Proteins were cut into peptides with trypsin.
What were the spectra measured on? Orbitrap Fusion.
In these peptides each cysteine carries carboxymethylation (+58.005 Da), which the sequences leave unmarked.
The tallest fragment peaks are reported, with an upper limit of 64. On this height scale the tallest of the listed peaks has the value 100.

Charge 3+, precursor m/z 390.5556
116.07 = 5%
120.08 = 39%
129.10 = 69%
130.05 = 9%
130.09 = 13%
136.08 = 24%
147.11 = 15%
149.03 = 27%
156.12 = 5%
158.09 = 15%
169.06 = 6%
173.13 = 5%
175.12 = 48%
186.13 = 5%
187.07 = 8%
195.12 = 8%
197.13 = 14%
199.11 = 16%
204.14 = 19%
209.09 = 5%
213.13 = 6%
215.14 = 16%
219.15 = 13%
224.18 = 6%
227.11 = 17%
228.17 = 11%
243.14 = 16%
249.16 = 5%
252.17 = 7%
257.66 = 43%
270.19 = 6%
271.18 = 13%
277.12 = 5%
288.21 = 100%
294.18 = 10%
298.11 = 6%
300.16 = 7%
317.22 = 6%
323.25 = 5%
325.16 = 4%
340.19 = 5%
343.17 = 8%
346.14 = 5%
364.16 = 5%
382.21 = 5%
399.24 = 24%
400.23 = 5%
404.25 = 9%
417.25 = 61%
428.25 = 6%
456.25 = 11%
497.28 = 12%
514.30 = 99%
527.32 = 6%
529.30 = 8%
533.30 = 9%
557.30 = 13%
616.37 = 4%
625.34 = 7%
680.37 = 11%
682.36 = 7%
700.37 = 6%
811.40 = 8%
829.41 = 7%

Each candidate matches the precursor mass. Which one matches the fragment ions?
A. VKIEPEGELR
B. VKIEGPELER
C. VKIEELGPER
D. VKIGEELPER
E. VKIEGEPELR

VKIEGEPELR, option E. Matched b and y ions by option: 6 for A, 6 for B, 4 for C, 6 for D and 9 for E.

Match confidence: very strong
What each peak is:
175.12 y1
288.21 y2
417.25 y3
514.30 y4
257.66 y4(2+)
700.37 y6
829.41 y7
228.17 b2
527.32 b5
158.09 y1-NH3
271.18 y2-NH3
399.24 y3-H2O
497.28 y4-NH3
625.34 y5-H2O
682.36 y6-H2O
811.40 y7-H2O
323.25 b3-H2O
169.06 EG-H2O internal
187.07 EG internal
199.11 EP-CO internal
209.09 EP-H2O internal
215.14 IE-CO internal
227.11 EP internal
243.14 IE internal
300.16 IEG internal
340.19 PEL internal
428.25 KIEG internal